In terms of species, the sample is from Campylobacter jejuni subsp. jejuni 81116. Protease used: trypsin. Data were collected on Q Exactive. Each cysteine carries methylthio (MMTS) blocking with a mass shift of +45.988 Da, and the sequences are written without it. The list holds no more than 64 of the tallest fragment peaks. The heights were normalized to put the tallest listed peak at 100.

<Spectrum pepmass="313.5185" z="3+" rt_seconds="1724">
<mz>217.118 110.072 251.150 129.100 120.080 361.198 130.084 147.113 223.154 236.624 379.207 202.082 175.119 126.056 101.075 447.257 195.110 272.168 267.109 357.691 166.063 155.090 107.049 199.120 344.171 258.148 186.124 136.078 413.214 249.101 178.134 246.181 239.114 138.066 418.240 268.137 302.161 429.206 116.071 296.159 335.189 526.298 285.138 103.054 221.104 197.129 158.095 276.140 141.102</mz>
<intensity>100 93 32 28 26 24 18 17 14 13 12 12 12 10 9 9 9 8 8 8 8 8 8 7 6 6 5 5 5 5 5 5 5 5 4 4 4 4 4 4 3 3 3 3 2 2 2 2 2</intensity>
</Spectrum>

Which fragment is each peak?
m/z 147.113: y1
m/z 246.181: y2
m/z 447.257: y4
m/z 251.150: b2
m/z 379.207: b3
m/z 130.084: y1-17
m/z 361.198: b3-18
m/z 223.154: a2
m/z 110.072: Imm-H

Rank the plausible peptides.
HLQISNVK
How sure: 98%

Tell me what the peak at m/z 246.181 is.
m/z 246.181 is y2: the last 2 residues (VK), charge 1+.